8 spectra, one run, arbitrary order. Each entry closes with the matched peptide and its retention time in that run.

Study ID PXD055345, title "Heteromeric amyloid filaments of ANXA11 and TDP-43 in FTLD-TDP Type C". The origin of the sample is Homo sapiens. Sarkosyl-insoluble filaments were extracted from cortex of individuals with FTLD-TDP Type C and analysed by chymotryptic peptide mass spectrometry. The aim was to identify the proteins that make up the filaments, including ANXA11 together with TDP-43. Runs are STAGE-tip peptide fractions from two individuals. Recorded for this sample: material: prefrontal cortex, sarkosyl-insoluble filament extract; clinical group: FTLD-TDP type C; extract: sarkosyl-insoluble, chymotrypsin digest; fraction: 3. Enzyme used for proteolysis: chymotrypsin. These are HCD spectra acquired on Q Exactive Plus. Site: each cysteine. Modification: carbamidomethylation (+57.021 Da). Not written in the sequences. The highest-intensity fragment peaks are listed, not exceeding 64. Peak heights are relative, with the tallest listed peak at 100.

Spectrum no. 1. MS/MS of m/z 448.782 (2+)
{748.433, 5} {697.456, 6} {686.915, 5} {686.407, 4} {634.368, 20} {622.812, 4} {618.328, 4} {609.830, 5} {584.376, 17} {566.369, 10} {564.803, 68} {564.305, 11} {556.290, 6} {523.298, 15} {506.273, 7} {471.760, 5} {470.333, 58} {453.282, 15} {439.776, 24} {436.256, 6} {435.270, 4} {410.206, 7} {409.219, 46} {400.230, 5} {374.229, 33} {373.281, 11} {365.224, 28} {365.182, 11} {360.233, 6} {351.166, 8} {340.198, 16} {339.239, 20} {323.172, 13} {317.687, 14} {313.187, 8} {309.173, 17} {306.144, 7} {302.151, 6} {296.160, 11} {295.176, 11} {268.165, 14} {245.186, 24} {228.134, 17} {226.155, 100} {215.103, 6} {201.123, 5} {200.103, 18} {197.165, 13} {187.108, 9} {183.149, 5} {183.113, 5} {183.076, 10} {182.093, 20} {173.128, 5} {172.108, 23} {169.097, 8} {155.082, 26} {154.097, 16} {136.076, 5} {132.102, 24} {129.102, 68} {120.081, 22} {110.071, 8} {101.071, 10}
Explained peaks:
470.333  y4
409.219  b4-H2O
374.229  b7-H2O++
132.102  y1
439.776  precursor-H2O++
245.186  y2
172.108  a2
339.239  int. PKL
182.093  b2-H2O
634.368  b6-H2O
200.103  b2
584.376  y5
340.198  int. NPK
453.282  int. INPK
317.687  b6-H2O++
373.281  y3
295.176  b3-H2O
296.160  b3-NH3
183.076  b2-NH3
101.071  a1
313.187  b3
410.206  b4-NH3
506.273  b5-H2O
697.456  y6
748.433  b7-NH3
Best match: QAINPKLL
Confidence: confident, 99%
Not ruled out: n/a
tR = 60.1 min

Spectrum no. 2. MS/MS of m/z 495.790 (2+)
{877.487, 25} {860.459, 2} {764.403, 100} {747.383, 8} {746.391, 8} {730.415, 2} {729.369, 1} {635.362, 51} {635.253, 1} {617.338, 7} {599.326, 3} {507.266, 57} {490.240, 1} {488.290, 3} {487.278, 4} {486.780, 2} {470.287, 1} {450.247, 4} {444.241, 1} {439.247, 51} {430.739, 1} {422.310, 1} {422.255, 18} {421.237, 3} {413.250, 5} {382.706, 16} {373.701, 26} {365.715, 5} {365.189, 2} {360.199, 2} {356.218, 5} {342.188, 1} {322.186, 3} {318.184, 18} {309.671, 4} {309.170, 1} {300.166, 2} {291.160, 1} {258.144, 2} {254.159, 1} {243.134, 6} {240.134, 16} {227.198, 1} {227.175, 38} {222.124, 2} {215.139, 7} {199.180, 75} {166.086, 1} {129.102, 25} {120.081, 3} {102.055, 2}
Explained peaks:
764.403  y6
199.180  a2
507.266  y4
439.247  y7++
635.362  y5
227.175  b2
373.701  y6-H2O++
877.487  y7
318.184  y5++
240.134  int. EK-H2O
382.706  y6++
747.383  y6-NH3
746.391  y6-H2O
215.139  int. LE-CO
243.134  int. LE
413.250  b7++
356.218  b3
487.278  precursor-NH3++
309.671  y5-NH3++
450.247  y3
322.186  y2
120.081  immonium F
860.459  y7-NH3
258.144  int. EK
486.780  precursor-H2O++
102.055  immonium E
342.188  int. GQR
166.086  y1
490.240  y4-NH3
Best match: ILEKGQRF
Confidence: confident, 99%
Not ruled out: n/a
tR = 26.6 min

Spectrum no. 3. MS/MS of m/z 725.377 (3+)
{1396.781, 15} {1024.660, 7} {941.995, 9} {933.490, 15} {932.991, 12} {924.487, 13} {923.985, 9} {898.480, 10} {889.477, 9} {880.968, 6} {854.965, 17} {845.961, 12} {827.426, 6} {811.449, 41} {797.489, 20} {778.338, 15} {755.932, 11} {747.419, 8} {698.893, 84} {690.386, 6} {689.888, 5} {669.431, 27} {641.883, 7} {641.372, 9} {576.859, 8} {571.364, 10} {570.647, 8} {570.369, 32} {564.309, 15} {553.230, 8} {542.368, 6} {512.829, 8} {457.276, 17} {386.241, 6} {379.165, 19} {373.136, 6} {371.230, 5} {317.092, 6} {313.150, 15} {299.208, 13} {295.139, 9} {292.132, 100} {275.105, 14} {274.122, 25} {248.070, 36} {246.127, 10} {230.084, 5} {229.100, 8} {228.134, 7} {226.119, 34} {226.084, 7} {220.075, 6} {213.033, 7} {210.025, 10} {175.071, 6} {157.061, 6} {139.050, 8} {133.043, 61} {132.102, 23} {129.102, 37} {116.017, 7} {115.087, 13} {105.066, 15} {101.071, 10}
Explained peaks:
292.132  y2
698.893  b13++
133.043  immonium C(cam)
811.449  b15++
248.070  int. SC
226.119  int. PQ
669.431  b7
274.122  y2-H2O
132.102  y1
797.489  b8
379.165  y3
854.965  b16++
457.276  b5
1396.781  b13
933.490  b18-NH3++
313.150  int. PQS
778.338  y7
299.208  b3
845.961  b16-H2O++
932.991  b18-H2O++
898.480  b17++
101.071  immonium Q
295.139  int. PQS-H2O
889.477  b17-H2O++
941.995  b18++
512.829  b10++
553.230  y5
576.859  b11++
747.419  b14++
1024.660  b10
228.134  int. VQ
157.061  int. SS-H2O
373.136  int. QED
690.386  b13-NH3++
386.241  b4
220.075  int. SC-CO
175.071  int. SS
371.230  int. VSAI
689.888  b13-H2O++
Best match: KAVSAIVQKVQEDPQSSSCL
Confidence: confident, 99%
Not ruled out: n/a
tR = 59.9 min

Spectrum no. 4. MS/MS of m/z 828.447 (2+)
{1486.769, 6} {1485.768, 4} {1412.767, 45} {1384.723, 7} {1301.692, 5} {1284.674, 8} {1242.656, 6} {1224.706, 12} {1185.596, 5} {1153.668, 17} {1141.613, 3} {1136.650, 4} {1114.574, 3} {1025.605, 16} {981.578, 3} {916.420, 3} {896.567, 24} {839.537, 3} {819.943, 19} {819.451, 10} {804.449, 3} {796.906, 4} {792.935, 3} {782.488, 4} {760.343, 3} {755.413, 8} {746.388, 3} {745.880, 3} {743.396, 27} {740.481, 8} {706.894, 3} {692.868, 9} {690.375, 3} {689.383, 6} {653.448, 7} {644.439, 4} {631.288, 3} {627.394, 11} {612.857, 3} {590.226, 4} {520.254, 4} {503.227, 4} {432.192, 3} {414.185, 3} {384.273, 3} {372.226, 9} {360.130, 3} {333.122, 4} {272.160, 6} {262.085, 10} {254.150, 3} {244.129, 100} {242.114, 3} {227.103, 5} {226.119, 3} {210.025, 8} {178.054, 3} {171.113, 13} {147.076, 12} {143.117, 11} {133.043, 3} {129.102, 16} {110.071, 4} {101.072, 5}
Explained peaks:
244.129  y2
1412.767  b13
743.396  y13++
896.567  y8
819.943  precursor-NH3++
1153.668  y10
1025.605  y9
171.113  b2
147.076  y1
1224.706  y11
143.117  a2
627.394  y5
262.085  int. TC
692.868  y12++
372.226  y3
1284.674  b12
740.481  y6
755.413  b14++
272.160  b3
101.072  immonium Q
1185.596  b11
227.103  y2-NH3
503.227  b5
333.122  int. TCA
1136.650  y10-NH3
360.130  int. CAQ
631.288  b6
916.420  b9
384.273  int. RVK
254.150  b3-H2O
133.043  immonium C(cam)
792.935  y14++
432.192  b4
706.894  b13++
414.185  b4-H2O
226.119  y2-H2O
612.857  y11++
Best match: AVTCAQEGVIRVKPQ
Confidence: confident, 99%
Not ruled out: n/a
tR = 41.4 min

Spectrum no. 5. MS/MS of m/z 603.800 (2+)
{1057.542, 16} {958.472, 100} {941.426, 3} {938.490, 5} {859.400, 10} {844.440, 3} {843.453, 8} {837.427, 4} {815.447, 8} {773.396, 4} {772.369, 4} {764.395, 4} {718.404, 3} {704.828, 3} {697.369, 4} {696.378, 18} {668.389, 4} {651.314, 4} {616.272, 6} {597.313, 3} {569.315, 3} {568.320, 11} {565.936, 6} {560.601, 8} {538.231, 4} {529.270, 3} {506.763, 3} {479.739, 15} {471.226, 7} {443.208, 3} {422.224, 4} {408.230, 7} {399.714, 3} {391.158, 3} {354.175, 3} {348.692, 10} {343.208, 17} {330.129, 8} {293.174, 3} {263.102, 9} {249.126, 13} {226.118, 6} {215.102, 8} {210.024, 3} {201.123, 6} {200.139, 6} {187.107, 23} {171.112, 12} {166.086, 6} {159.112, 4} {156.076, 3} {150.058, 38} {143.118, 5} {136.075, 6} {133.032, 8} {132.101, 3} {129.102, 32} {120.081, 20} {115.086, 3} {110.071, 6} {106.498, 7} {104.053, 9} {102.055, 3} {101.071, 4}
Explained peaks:
958.472  b8
150.058  y1
187.107  b2
120.081  immonium F
696.378  b6
343.208  b3
1057.542  b9
479.739  b8++
249.126  y2
568.320  b5
348.692  b6++
263.102  int. FD
104.053  immonium M
843.453  b7
215.102  int. DV
815.447  a7
471.226  b8-NH3++
226.118  int. PQ
616.272  int. PQQFD
101.071  immonium Q
159.112  a2
422.224  b7++
391.158  int. QFD
354.175  int. PQQ
529.270  b9++
Best match: VSRPQQFDVM
Confidence: confident, 99%
Not ruled out: n/a
tR = 59.3 min

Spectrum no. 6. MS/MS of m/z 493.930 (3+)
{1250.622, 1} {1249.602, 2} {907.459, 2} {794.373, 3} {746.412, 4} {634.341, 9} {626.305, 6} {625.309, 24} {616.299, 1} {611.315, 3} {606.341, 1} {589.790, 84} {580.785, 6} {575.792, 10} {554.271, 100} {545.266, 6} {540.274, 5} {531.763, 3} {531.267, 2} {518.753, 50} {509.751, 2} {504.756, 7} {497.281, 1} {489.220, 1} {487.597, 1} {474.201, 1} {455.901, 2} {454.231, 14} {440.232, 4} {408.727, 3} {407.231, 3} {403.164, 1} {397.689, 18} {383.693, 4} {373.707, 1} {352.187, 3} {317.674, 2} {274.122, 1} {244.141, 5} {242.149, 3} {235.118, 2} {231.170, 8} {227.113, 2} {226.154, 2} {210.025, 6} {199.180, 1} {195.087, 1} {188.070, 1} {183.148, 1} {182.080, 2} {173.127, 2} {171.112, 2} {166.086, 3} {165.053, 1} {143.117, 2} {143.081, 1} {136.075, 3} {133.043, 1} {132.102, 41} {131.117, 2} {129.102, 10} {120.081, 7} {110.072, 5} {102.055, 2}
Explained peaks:
554.271  b10++
589.790  b11++
518.753  b9++
132.102  y1
625.309  b12++
397.689  b7++
454.231  b8++
634.341  b6
231.170  y2
580.785  b11-H2O++
545.266  b10-H2O++
110.072  immonium H
244.141  b2
794.373  b7
242.149  int. AAV
227.113  b2-NH3
1249.602  b12
317.674  b6++
143.117  int. AV-CO
907.459  b8
171.112  int. AV
509.751  b9-H2O++
102.055  immonium E
474.201  int. CLEA
133.043  immonium C(cam)
497.281  b5
616.299  b12-H2O++
274.122  int. CL
403.164  int. CLE
143.081  int. AA
195.087  int. GH
Best match: SRPVGHCLEAAAVL
Confidence: confident, 99%
Not ruled out: n/a
tR = 59.6 min

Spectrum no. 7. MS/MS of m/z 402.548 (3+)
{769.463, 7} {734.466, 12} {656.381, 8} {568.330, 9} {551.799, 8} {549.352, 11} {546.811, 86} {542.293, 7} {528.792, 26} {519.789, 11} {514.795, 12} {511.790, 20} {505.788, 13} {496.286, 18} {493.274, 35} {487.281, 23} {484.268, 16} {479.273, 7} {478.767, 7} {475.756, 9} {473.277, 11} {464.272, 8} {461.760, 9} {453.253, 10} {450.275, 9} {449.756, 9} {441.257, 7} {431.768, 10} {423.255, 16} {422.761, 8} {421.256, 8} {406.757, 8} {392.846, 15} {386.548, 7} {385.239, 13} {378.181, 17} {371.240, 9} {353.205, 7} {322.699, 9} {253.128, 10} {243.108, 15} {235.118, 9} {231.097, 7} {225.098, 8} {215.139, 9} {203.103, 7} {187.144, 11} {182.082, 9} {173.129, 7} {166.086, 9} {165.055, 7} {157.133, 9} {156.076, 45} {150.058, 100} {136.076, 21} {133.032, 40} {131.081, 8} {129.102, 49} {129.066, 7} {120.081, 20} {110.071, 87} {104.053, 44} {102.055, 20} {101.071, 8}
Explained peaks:
150.058  y1
104.053  immonium M
493.274  b9++
528.792  b10++
102.055  immonium E
484.268  b9-H2O++
385.239  b7++
519.789  b10-H2O++
449.756  b8++
656.381  b6
769.463  b7
Best match: GRKKDALESAM
Confidence: confident, 99%
Not ruled out: n/a
tR = 21.4 min

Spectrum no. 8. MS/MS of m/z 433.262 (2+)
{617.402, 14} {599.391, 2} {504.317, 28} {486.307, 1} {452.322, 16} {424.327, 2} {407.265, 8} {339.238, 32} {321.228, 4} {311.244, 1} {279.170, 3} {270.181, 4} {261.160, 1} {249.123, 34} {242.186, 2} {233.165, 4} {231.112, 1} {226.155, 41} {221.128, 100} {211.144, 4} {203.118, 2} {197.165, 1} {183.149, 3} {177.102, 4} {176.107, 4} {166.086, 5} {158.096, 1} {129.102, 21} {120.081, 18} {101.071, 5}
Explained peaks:
221.128  a2
226.155  int. PK
249.123  b2
339.238  int. LPK
504.317  y4
120.081  immonium F
452.322  int. LPKI
617.402  y5
407.265  y3
166.086  y1
211.144  int. LP
279.170  y2
183.149  int. LP-CO
242.186  int. KI
261.160  y2-H2O
231.112  b2-H2O
486.307  y4-H2O
Best match: TFLPKIF
Confidence: confident, 98%
Not ruled out: n/a
tR = 95.6 min